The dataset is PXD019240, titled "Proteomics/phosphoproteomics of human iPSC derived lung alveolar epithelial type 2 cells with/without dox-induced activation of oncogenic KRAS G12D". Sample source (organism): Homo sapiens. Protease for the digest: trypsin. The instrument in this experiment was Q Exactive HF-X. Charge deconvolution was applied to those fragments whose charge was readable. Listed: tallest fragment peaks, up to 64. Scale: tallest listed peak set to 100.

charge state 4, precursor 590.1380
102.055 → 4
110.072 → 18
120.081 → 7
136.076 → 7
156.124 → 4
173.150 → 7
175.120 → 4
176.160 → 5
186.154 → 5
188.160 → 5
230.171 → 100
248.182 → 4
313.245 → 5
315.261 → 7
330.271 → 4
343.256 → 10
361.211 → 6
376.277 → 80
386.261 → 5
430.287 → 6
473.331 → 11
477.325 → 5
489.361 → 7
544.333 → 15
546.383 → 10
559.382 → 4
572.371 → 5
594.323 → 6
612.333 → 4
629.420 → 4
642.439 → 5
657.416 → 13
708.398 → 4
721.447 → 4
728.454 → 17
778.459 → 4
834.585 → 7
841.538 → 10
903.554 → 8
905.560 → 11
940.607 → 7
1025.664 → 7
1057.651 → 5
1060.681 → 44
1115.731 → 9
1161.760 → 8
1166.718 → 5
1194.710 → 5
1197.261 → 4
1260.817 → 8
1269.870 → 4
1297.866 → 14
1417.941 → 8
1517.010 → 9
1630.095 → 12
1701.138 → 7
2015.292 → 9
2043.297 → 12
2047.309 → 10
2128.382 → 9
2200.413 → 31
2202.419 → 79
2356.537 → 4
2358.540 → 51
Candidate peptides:
* [TMT6plex]-LSNLALVK[TMT6plex]PEK[TMT6plex]TK[TMT6plex] (0.99)
PTMs: a TMT 6/10/11-plex tag on the N-terminus, a TMT 6/10/11-plex tag on K8, a TMT 6/10/11-plex tag on K11 and a TMT 6/10/11-plex tag on K13 | Molecular formula: C97[13C]16H197N21[15N]4O27 | Calculated monoisotopic mass: 2356.5229 Da | Error: +0.0 ppm | Bonds covered: 11 of 12 | Species: Homo sapiens
Fragment annotation: immonium E = 102.055; whole tag = 230.171; a1 = 315.261; b1 = 343.256; y1 = 376.277; b2 = 430.287; y2 = 477.325; b3 = 544.333; a4 = 629.420; b4 = 657.416; b5 = 728.454; y3 = 834.585; b6 = 841.538; b7 = 940.607; y5 = 1060.681; a8 = 1269.870; b8 = 1297.866; y6 = 1417.941; y7 = 1517.010; y8 = 1630.095; y9 = 1701.138; y12 = 2015.292